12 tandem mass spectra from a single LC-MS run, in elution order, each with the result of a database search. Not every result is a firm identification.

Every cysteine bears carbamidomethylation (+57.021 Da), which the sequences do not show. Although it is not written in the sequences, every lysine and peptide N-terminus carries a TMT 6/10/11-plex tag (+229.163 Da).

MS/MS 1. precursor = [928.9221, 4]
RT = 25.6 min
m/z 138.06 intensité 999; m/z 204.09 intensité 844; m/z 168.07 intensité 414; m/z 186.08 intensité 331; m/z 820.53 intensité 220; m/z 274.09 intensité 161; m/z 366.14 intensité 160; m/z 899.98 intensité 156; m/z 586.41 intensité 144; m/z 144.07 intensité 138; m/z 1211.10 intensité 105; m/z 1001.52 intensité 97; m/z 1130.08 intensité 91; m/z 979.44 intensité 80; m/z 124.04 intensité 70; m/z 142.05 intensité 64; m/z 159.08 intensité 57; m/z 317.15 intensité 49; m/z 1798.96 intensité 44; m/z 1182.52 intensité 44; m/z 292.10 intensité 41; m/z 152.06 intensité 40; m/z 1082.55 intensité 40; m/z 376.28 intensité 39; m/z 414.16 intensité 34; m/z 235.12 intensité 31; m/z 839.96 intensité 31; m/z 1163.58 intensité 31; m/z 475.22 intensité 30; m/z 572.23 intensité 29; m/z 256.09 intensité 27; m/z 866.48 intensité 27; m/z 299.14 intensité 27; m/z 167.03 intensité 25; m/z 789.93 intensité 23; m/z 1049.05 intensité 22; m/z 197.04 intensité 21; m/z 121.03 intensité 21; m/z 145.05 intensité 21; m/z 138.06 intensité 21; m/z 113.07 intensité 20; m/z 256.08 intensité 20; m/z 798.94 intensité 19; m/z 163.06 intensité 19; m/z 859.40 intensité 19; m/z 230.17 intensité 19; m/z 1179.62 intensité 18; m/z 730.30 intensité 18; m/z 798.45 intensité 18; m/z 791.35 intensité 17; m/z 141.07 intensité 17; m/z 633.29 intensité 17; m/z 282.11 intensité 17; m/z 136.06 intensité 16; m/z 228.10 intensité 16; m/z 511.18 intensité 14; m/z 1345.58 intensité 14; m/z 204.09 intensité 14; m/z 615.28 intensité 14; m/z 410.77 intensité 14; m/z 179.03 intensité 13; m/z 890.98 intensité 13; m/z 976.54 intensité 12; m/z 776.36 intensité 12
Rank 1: ENSTDPHPIK with an N-glycan of about 2117 Da, composition not settled [highly likely]
Peak labels:
138.06	HexNAc fragment oxonium
144.07	HexNAc fragment oxonium
168.07	HexNAc-2H2O oxonium
186.08	HexNAc-H2O oxonium
204.09	HexNAc oxonium
230.17	cleaved tag
235.12	internal PH
274.09	NeuAc-H2O oxonium
292.10	NeuAc oxonium
366.14	HexHexNAc oxonium
376.28	y1
410.77	y5(2+)
586.41	y3
776.36	b5
798.45	Y0(2+)
798.94	Y0(2+) M+1
820.53	y5
899.98	Y1(2+)
1001.52	Y2(2+)
1082.55	Y3(2+)
1163.58	Y4(2+)
1798.96	Y1

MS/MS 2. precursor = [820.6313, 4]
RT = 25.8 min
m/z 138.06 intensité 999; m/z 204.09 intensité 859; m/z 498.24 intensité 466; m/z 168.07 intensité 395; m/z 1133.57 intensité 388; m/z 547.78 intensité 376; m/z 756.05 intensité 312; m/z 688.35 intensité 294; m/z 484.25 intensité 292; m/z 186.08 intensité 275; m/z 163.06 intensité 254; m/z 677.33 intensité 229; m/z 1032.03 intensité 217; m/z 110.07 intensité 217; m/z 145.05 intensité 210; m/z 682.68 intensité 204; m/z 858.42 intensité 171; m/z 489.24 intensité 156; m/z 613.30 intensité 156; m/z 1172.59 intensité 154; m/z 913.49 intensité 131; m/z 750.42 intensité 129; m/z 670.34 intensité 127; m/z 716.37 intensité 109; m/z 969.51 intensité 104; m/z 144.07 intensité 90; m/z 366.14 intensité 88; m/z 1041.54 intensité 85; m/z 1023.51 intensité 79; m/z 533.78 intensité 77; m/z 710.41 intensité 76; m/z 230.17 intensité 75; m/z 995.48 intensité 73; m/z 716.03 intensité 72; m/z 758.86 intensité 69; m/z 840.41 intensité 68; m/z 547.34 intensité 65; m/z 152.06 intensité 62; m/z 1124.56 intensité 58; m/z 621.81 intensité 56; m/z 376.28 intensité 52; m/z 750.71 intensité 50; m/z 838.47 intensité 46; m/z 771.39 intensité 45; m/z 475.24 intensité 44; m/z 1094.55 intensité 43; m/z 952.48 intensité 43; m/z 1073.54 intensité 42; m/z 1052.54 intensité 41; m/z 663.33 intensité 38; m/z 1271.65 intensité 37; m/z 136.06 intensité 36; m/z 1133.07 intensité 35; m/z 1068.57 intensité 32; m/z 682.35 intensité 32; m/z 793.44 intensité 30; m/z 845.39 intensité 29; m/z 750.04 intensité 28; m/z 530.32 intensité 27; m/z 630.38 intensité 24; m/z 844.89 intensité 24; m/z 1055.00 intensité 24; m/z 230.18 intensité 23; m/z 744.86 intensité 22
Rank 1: no peptide assigned

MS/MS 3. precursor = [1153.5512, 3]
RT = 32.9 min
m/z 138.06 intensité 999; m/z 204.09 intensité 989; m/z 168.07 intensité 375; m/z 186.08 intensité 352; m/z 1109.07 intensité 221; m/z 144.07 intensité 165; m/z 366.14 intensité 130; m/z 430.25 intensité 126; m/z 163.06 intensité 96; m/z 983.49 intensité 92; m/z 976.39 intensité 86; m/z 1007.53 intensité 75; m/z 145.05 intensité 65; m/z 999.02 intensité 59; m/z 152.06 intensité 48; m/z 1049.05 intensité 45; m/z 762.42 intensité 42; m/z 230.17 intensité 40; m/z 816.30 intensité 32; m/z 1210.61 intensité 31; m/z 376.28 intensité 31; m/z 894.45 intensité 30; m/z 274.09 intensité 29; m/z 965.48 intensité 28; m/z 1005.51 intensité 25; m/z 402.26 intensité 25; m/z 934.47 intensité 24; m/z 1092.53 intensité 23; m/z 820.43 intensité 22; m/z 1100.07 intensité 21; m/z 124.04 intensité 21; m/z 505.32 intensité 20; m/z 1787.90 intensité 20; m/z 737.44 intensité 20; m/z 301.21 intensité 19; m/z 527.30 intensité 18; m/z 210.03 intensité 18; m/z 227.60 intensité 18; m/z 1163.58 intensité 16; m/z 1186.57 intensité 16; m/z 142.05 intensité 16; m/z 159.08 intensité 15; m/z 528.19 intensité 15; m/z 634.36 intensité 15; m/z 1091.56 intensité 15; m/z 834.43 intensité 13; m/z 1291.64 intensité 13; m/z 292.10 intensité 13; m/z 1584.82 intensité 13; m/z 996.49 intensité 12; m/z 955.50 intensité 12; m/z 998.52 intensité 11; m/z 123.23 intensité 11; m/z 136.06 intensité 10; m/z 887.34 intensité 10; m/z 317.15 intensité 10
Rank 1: AEPPLNASAGDQEEK, glycosylated (about 1445 Da of glycan, composition uncertain) [highly likely]
Peak labels:
138.06	HexNAc fragment oxonium
144.07	HexNAc fragment oxonium
159.08	internal AS
168.07	HexNAc-2H2O oxonium
186.08	HexNAc-H2O oxonium
204.09	HexNAc oxonium
230.17	cleaved tag
301.21	b1
366.14	HexHexNAc oxonium
376.28	y1
402.26	a2
430.25	b2
505.32	y2
527.30	b3
528.19	Hex2HexNAc oxonium
634.36	y3
737.44	b5
762.42	y4
934.47	y6
1005.51	y7
1007.53	Y0(2+)
1092.53	y8
1109.07	Y1(2+)
1163.58	y9
1210.61	Y2(2+)
1291.64	Y3(2+)
1584.82	y13

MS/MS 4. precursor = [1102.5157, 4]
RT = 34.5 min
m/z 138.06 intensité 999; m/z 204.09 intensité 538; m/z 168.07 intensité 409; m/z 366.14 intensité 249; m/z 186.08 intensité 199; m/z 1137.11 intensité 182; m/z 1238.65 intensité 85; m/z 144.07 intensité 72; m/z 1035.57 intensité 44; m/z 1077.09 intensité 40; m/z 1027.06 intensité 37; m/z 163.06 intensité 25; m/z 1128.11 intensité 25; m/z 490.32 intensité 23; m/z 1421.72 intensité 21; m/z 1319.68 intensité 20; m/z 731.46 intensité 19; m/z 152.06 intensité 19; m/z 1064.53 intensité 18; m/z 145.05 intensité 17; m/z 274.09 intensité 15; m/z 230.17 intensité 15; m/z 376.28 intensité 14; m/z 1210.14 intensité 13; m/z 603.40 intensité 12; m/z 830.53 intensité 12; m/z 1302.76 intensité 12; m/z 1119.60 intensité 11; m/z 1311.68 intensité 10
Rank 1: EASNHSSGAGLVQINK, glycosylated (about 2337 Da of glycan, composition uncertain) [highly likely]
Peak labels:
138.06	HexNAc fragment oxonium
144.07	HexNAc fragment oxonium
168.07	HexNAc-2H2O oxonium
186.08	HexNAc-H2O oxonium
204.09	HexNAc oxonium
230.17	cleaved tag
366.14	HexHexNAc oxonium
376.28	y1
490.32	y2
603.40	y3
731.46	y4
830.53	y5
1035.57	Y0(2+)
1137.11	Y1(2+)
1210.14	Y1+Fuc(2+)
1238.65	Y2(2+)
1302.76	y11
1311.68	Y2+Fuc(2+)
1319.68	Y3(2+)

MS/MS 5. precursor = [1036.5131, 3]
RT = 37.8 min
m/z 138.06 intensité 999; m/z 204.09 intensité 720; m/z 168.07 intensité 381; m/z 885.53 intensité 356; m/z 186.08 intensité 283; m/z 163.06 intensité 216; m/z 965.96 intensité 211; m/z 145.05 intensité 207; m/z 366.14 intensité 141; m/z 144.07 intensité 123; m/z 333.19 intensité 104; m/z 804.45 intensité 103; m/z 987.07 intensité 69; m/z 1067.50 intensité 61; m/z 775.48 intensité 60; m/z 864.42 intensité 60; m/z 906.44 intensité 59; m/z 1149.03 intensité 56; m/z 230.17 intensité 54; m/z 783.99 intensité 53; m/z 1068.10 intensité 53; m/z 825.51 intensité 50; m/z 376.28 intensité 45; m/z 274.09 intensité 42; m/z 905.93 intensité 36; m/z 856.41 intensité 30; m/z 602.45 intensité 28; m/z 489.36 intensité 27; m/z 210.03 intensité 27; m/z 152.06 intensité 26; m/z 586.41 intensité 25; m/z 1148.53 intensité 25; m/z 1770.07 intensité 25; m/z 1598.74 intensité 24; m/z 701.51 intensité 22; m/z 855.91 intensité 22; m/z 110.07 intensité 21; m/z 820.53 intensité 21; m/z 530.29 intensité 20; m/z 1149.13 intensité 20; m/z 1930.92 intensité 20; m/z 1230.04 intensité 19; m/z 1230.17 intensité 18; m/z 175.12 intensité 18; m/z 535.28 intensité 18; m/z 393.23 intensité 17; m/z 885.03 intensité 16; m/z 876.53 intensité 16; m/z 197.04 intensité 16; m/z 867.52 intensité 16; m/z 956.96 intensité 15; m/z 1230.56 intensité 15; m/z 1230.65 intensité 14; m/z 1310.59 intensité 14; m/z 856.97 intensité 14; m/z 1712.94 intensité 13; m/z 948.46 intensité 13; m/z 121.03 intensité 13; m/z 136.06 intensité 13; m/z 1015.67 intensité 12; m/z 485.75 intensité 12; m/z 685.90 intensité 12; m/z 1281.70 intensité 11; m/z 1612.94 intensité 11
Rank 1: ANHSGAVVLLK carrying about 1541 Da of N-glycan of unsettled composition [highly likely]
Peak labels:
110.07	imm H
138.06	HexNAc fragment oxonium
144.07	HexNAc fragment oxonium
168.07	HexNAc-2H2O oxonium
186.08	HexNAc-H2O oxonium
204.09	HexNAc oxonium
230.17	cleaved tag
366.14	HexHexNAc oxonium
376.28	y1
489.36	y2
535.28	b3-17
602.45	y3
701.51	y4
783.99	Y0(2+)
885.53	Y1(2+)
987.07	Y2(2+)
1015.67	y8
1068.10	Y3(2+)
1149.13	Y4(2+)
1230.17	Y5(2+)
1770.07	Y1

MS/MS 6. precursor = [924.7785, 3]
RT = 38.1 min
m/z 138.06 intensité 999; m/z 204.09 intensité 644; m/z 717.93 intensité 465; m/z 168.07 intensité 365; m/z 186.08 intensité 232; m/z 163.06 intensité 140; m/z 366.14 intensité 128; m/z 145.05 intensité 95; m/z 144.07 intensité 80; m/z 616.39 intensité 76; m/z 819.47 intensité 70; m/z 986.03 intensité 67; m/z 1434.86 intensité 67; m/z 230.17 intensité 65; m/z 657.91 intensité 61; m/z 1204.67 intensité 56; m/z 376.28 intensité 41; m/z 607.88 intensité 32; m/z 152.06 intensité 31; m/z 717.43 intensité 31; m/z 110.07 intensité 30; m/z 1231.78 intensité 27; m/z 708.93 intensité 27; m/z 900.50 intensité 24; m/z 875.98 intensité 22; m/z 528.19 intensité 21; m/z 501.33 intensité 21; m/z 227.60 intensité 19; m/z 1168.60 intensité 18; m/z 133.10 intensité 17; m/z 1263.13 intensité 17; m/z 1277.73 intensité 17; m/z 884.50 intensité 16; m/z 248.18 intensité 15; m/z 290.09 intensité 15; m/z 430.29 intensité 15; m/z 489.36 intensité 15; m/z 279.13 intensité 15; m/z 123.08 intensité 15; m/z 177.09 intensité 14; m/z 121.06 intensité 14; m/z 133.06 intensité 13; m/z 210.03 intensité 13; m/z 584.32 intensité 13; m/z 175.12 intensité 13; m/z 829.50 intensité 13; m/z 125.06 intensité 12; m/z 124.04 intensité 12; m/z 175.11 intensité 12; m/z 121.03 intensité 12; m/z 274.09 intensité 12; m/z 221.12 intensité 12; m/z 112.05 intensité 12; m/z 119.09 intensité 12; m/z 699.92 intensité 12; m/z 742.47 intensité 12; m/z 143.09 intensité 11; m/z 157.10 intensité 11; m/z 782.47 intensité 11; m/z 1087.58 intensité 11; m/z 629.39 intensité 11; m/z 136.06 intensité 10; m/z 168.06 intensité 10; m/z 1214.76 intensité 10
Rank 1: SLAAGLN(HexNAc2Hex7)K [highly likely]
Modified residues: an N-glycan of composition HexNAc2Hex7 on N7
Chemical formula: C107[13C]8H196N14[15N]2O60
Taxon: Mus musculus
Peak labels:
138.06	HexNAc fragment oxonium
144.07	HexNAc fragment oxonium
168.07	HexNAc-2H2O oxonium
186.08	HexNAc-H2O oxonium
204.09	HexNAc oxonium
230.17	cleaved tag
366.14	HexHexNAc oxonium
376.28	y1
430.29	b2
501.33	b3
528.19	Hex2HexNAc oxonium
616.39	Y0(2+)
629.39	b5
717.93	Y1(2+)
742.47	b6
819.47	Y2(2+)
900.50	Y3(2+)
1231.78	Y0
1434.86	Y1

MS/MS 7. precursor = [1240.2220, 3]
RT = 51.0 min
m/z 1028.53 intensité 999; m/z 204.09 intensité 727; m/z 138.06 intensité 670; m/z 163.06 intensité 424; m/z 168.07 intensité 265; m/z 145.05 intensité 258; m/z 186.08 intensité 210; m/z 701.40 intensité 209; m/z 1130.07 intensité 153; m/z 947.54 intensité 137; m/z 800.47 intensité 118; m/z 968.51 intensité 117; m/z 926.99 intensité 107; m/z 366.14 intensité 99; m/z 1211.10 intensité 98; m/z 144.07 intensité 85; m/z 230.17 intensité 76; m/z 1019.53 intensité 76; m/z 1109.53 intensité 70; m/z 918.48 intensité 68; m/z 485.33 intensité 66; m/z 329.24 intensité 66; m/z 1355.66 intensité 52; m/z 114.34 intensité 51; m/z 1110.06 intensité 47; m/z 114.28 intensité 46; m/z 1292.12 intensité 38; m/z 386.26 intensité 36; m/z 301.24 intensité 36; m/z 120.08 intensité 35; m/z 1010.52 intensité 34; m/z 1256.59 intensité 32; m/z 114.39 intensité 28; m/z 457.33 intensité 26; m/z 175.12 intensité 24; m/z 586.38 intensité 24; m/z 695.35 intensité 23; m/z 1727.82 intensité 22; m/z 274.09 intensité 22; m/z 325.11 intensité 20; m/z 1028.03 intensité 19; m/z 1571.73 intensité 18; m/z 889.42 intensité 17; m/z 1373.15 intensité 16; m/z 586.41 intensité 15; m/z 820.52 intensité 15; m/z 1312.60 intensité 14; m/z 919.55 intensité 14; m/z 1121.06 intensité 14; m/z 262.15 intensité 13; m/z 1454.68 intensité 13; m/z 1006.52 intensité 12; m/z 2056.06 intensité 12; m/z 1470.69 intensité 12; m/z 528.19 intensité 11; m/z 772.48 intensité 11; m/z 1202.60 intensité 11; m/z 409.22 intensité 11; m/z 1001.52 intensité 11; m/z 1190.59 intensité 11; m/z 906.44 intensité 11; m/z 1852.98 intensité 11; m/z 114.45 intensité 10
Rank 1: VGVTDVFPNGTQFSR, glycosylated (about 1865 Da of glycan, composition uncertain), taking the precursor as the M+1 isotope peak [highly likely]
Peak labels:
120.08	imm F
138.06	HexNAc fragment oxonium
144.07	HexNAc fragment oxonium
168.07	HexNAc-2H2O oxonium
175.12	y1
186.08	HexNAc-H2O oxonium
204.09	HexNAc oxonium
230.17	cleaved tag
262.15	y2
301.24	a1
329.24	b1
366.14	HexHexNAc oxonium
386.26	b2
409.22	y3
457.33	a3
485.33	b3
528.19	Hex2HexNAc oxonium
586.38	b4
695.35	y6
701.40	b5
772.48	a6
800.47	b6
889.42	y8-17
906.44	y8
919.55	a7
926.99	Y0(2+)
947.54	b7
1028.53	Y1(2+)
1130.07	Y2(2+)
1211.10	Y3(2+)
1292.12	Y4(2+)
1373.15	Y5(2+)
1852.98	Y0
2056.06	Y1

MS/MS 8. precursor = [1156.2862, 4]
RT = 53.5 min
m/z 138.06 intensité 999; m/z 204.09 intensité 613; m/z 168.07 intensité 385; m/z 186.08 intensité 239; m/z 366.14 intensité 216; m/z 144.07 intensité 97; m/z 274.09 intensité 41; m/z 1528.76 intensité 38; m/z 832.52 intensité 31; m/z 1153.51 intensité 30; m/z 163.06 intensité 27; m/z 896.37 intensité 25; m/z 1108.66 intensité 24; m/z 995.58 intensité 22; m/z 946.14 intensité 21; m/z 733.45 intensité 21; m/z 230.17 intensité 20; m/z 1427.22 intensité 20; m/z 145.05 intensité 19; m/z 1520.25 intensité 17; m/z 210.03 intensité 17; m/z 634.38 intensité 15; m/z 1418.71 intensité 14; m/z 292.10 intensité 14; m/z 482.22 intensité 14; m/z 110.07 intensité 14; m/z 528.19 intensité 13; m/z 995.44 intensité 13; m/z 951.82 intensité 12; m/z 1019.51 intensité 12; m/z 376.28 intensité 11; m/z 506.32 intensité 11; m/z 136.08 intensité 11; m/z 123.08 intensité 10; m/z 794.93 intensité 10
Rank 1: YIQVVYLHNNNISAVGQNDFCR with an N-glycan of about 1769 Da, composition not settled [highly likely]
Peak labels:
110.07	imm H
136.08	imm Y
138.06	HexNAc fragment oxonium
144.07	HexNAc fragment oxonium
168.07	HexNAc-2H2O oxonium
186.08	HexNAc-H2O oxonium
204.09	HexNAc oxonium
230.17	cleaved tag
366.14	HexHexNAc oxonium
482.22	y3
506.32	b2
528.19	Hex2HexNAc oxonium
634.38	b3
733.45	b4
832.52	b5
896.37	y7
951.82	Y0(3+)
995.44	y8
995.58	b6
1019.51	Y1(3+)
1108.66	b7
1153.51	y10
1427.22	Y0(2+)
1528.76	Y1(2+)

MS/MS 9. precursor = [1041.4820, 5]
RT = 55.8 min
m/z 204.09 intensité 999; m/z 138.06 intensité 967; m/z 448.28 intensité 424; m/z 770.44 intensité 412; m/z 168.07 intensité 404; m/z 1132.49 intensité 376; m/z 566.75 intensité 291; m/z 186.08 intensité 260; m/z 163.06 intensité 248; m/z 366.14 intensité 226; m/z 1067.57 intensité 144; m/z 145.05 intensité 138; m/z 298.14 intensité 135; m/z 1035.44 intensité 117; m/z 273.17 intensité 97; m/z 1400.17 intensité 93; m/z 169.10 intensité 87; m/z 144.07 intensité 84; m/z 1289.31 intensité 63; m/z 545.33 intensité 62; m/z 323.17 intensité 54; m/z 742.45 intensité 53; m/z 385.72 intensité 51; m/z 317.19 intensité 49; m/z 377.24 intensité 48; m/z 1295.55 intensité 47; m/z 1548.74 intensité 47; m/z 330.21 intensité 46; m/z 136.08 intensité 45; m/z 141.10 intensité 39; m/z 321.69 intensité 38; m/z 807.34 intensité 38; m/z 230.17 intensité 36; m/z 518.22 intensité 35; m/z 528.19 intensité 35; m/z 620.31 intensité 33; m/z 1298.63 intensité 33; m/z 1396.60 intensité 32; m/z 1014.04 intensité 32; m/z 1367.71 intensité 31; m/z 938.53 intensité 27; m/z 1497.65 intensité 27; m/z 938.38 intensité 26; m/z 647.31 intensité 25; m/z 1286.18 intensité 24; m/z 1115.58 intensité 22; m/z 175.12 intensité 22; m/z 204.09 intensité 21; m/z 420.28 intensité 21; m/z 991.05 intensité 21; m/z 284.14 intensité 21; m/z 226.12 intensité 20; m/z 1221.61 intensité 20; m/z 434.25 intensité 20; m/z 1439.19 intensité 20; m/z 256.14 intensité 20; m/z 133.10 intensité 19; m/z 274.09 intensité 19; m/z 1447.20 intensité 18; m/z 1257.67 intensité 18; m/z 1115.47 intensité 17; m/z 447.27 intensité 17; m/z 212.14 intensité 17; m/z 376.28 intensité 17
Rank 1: FAPPQPAEPWSSVKNATTYPPMCSQDAAR carrying about 1541 Da of N-glycan of unsettled composition [highly likely]
Peak labels:
136.08	imm Y
138.06	HexNAc fragment oxonium
141.10	internal AP-28
144.07	HexNAc fragment oxonium
168.07	HexNAc-2H2O oxonium
169.10	internal AP
175.12	y1
186.08	HexNAc-H2O oxonium
204.09	HexNAc oxonium
226.12	internal PQ
230.17	cleaved tag
256.14	internal PW-28
284.14	internal PW
298.14	internal PAE
317.19	y3
323.17	internal PPQ
366.14	HexHexNAc oxonium
377.24	b1
420.28	a2
448.28	b2
518.22	y9(2+)
528.19	Hex2HexNAc oxonium
545.33	b3
566.75	y10(2+)
620.31	internal PPQPAE
647.31	y6
742.45	a5
770.44	b5
807.34	y7
938.38	y8
938.53	b7
991.05	b14(2+)
1035.44	y9
1067.57	b8
1115.47	y10-17
1132.49	y10
1221.61	Y0(3+)
1257.67	b19-17(2+)
1289.31	Y1(3+)
1295.55	y11
1298.63	y21(2+)
1396.60	y12
1447.20	y24(2+)
1497.65	y13

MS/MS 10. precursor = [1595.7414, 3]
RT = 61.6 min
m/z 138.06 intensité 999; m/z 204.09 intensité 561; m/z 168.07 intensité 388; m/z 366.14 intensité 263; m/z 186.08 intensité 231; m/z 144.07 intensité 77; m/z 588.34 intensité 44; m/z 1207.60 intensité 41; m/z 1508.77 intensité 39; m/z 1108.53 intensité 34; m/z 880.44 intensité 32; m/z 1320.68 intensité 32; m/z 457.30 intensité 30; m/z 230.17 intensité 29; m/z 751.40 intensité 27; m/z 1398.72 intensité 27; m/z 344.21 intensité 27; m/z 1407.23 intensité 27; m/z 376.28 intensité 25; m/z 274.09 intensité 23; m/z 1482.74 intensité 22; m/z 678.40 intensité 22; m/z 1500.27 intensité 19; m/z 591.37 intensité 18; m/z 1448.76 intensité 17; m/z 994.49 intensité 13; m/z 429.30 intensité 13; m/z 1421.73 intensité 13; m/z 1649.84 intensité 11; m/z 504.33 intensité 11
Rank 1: NIMYENNVITIDLMQNSSQK plus an N-glycan near 1972 Da; its composition is open [highly likely]
Peak labels:
138.06	HexNAc fragment oxonium
144.07	HexNAc fragment oxonium
168.07	HexNAc-2H2O oxonium
186.08	HexNAc-H2O oxonium
204.09	HexNAc oxonium
230.17	cleaved tag
344.21	b1
366.14	HexHexNAc oxonium
376.28	y1
429.30	a2
457.30	b2
504.33	y2
588.34	b3
591.37	y3
678.40	y4
751.40	b4
880.44	b5
994.49	b6
1108.53	b7
1207.60	b8
1320.68	b9
1407.23	Y0(2+)
1421.73	b10
1508.77	Y1(2+)
1649.84	b12

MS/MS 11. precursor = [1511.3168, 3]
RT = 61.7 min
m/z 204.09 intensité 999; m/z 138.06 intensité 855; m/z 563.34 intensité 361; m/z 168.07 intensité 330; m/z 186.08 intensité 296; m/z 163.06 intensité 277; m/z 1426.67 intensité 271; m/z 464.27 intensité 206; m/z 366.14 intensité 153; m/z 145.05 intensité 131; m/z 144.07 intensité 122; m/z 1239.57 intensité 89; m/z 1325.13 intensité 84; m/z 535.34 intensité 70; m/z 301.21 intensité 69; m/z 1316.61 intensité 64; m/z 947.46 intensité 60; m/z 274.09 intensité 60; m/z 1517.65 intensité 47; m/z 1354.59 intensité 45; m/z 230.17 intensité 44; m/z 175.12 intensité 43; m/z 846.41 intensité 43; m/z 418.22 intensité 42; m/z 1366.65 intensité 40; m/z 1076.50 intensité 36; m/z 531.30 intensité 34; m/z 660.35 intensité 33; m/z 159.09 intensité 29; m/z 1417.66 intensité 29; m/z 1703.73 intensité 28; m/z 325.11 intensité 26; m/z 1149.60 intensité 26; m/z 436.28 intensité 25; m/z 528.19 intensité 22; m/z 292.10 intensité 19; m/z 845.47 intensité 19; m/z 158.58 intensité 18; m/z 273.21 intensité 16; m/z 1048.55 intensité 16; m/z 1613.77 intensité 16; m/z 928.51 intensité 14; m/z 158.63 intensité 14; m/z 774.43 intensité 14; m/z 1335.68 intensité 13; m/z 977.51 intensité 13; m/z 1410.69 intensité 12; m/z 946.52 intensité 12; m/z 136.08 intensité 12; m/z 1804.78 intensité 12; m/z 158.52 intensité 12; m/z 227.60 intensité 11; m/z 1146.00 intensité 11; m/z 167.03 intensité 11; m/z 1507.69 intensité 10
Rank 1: AYVPNATWYDYETGEELGWR, glycosylated (about 1882 Da of glycan, composition uncertain), taking the precursor as the M+1 isotope peak [highly likely]
Peak labels:
136.08	imm Y
138.06	HexNAc fragment oxonium
144.07	HexNAc fragment oxonium
159.09	imm W
168.07	HexNAc-2H2O oxonium
175.12	y1
186.08	HexNAc-H2O oxonium
204.09	HexNAc oxonium
230.17	cleaved tag
273.21	a1
274.09	NeuAc-H2O oxonium
292.10	NeuAc oxonium
301.21	b1
366.14	HexHexNAc oxonium
418.22	y3
436.28	a2
464.27	b2
528.19	Hex2HexNAc oxonium
531.30	y4
535.34	a3
563.34	b3
660.35	y5
774.43	b5
845.47	b6
846.41	y7
928.51	b7-18
946.52	b7
947.46	y8
1076.50	y9
1239.57	y10
1325.13	Y0(2+)
1354.59	y11
1410.69	b10
1426.67	Y1(2+)
1517.65	y12
1703.73	y13
1804.78	y14

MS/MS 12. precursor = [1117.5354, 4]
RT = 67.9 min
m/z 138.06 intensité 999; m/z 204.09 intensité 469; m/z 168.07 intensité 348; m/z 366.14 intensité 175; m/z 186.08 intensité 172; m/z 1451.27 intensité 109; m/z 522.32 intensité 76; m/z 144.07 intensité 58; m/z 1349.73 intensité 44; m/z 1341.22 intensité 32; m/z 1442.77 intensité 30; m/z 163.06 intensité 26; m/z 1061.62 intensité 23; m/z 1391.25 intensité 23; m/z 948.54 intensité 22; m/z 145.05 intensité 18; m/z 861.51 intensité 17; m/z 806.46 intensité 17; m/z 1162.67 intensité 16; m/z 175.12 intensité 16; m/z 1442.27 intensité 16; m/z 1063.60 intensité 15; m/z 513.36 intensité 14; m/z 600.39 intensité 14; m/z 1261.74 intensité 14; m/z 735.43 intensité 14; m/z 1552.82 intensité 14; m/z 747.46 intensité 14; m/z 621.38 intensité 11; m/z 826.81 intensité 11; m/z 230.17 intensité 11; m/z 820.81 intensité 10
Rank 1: LGLSFNSITVMENGSLANVPHLR, glycosylated (about 1769 Da of glycan, composition uncertain) [highly likely]
Peak labels:
138.06	HexNAc fragment oxonium
144.07	HexNAc fragment oxonium
168.07	HexNAc-2H2O oxonium
175.12	y1
186.08	HexNAc-H2O oxonium
204.09	HexNAc oxonium
230.17	cleaved tag
366.14	HexHexNAc oxonium
513.36	b3
522.32	y4
600.39	b4
621.38	y5
735.43	y6
747.46	b5
806.46	y7
861.51	b6
948.54	b7
1061.62	b8
1063.60	y10
1162.67	b9
1261.74	b10
1349.73	Y0(2+)
1451.27	Y1(2+)
1552.82	Y2(2+)

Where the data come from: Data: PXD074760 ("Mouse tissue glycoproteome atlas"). Sample organism: Mus musculus. Conditions of this sample: strain: C57BL/6N; material: small intestine; extract: glycopeptide enriched (ZIC-HILIC); sex: 5 male and 5 female mice plus pooled reference in one TMT set. Enzyme used for proteolysis: trypsin. Instrument: Orbitrap Exploris 240; fragmentation: HCD.